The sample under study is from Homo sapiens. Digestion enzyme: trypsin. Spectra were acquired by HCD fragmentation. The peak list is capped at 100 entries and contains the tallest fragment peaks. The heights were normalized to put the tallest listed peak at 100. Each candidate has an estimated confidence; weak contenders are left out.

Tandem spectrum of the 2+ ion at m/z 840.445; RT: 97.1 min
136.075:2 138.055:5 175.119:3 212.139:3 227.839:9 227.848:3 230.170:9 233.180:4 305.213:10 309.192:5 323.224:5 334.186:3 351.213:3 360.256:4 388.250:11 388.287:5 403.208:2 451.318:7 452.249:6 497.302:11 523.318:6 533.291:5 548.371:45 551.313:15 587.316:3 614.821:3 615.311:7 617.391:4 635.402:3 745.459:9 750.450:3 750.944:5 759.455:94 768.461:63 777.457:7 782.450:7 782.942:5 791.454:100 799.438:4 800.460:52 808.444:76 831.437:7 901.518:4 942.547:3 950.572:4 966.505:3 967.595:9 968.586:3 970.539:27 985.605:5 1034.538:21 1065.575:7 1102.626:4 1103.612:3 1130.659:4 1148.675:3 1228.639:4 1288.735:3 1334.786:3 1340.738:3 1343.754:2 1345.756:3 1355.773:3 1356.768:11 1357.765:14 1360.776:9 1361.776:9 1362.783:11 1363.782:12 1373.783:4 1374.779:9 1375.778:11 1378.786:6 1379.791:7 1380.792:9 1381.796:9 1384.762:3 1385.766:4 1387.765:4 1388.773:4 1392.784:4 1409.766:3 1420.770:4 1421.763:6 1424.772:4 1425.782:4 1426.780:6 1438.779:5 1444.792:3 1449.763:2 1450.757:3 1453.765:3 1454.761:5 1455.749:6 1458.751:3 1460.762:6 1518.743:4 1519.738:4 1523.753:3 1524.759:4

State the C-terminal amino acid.
K (lysine).

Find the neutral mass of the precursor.
Subtract 1.00728 from the m/z and multiply the result by 2: 1678.875 Da.

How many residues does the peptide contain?
It has 8 residues.

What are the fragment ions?
immonium Y 136.075
tag ion 305.213
internal-PPR 351.213
y1 451.318
b1 452.249
y6 2+ 533.291
y2 548.371
b2-CH4SO 551.313
a2 587.316
y7 2+ 614.821
b2 615.311
y3-H3PO4 617.391
precursor-H3PO4 2+ 791.454
precursor-CH4SO 2+ 808.444
precursor-H2O 2+ 831.437
b5-CH4SO 901.518
y6-H3PO4 967.595
b6-H3PO4 1034.538
y6 1065.575
y7-H3PO4 1130.659
y7 1228.639

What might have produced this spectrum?
[TMTpro]-M[Oxidation]YPPRS[Phospho]PK[TMTpro] (confidence 0.99)

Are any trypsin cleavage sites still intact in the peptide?
Yes; the enzyme missed 1, after R5.